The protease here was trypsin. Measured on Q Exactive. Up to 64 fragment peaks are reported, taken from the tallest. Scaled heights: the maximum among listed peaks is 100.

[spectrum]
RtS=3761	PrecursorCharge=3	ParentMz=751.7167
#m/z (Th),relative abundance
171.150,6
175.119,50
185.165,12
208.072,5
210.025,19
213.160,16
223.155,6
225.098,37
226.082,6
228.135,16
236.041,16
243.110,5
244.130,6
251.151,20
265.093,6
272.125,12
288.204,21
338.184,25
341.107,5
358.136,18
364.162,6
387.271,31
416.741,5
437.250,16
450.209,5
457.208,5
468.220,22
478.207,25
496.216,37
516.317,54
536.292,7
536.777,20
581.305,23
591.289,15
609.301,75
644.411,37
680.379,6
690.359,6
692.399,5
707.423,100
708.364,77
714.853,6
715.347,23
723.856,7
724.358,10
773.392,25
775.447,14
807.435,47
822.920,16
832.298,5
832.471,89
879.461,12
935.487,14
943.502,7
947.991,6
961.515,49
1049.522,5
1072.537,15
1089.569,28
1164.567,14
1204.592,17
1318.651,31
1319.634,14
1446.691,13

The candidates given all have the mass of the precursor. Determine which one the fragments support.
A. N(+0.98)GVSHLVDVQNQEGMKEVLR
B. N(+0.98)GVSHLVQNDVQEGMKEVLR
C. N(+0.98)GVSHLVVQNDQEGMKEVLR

C fits best. Match counts for b and y ions: 19 for A, 19 for B and 26 for C.

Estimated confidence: 98%
Peaks accounted for: y1 175.12, internal LV-CO 185.17, internal LV 213.16, internal HL-CO 223.16, internal SH 225.10, internal VQ 228.14, internal QN 243.11, a3 244.13, internal HL 251.15, b3 272.13, y2 288.20, internal SHL 338.18, internal QND 358.14, y3 387.27, y7++ 416.74, internal VSHL 437.25, internal VQND 457.21, a5 468.22, b5-H2O 478.21, b5 496.22, y4 516.32, y9-H2O++ 536.29, y9-NH3++ 536.78, a6 581.31, b6-H2O 591.29, b6 609.30, y5 644.41, b7-H2O 690.36, b7 708.36, y12-H2O++ 714.85, y12-NH3++ 715.35, y12++ 723.86, y12++ isotope 724.36, y13++ 773.39, y6 775.45, b8 807.44, y14++ 822.92, y7 832.47, y15++ 879.46, b9 935.49, y8-H2O 943.50, y16++ 947.99, y8 961.52, b10 1049.52, y9-NH3 1072.54, y9 1089.57, b11 1164.57, y10 1204.59, y11 1318.65, y12 1446.69